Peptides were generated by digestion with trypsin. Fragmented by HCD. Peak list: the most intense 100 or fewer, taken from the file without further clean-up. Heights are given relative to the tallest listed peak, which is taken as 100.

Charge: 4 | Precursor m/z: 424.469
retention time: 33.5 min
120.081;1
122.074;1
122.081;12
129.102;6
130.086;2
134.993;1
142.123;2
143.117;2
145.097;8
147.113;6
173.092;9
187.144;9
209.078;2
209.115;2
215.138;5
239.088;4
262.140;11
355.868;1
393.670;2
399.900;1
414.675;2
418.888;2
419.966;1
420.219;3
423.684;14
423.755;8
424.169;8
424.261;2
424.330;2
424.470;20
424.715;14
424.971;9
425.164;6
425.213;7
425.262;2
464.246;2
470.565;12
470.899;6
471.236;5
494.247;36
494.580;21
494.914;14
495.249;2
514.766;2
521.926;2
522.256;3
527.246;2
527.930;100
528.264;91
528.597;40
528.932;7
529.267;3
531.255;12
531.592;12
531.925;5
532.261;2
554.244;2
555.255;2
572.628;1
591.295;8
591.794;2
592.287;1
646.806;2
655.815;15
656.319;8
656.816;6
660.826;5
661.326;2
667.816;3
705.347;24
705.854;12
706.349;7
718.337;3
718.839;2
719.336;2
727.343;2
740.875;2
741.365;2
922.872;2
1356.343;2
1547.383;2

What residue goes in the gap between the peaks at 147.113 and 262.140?
The residue matching the gap of 115.027 is aspartate (D), residue mass 115.027.

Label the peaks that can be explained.
y1 +K = 147.113, y2 +D = 262.140, y4 +YE = 554.244, y8²⁺ = 527.246, y9²⁺ +K = 591.295, y10²⁺ +E = 655.815, y11²⁺ +V = 705.347, y11³⁺ = 470.565, y12³⁺ +A = 494.247, y13³⁺ +T = 527.930, b2 +LT = 215.138, y1-H2O = 129.102, y1-NH3 = 130.086, y10-H2O²⁺ = 646.806, a2 = 187.144, parent-H2O⁴⁺ = 419.966, parent⁴⁺ = 424.470, int TA-CO = 145.097, int TA = 173.092, parent-H2O⁴⁺ isotope = 420.219, y11³⁺ isotope = 470.899, y11³⁺ 2nd isotope = 471.236, y12³⁺ isotope = 494.580, y12³⁺ 2nd isotope = 494.914, y12³⁺ 3rd isotope = 495.249, y13³⁺ isotope = 528.264, y13³⁺ 2nd isotope = 528.597, y13³⁺ 3rd isotope = 528.932, y9²⁺ isotope = 591.794, y10²⁺ isotope = 656.319, y10²⁺ 2nd isotope = 656.816, y11²⁺ isotope = 705.854

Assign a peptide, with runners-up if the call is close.
LTAVEKDRLDYEDK, confident

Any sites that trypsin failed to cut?
Total missed: 2 (after K6 and R8).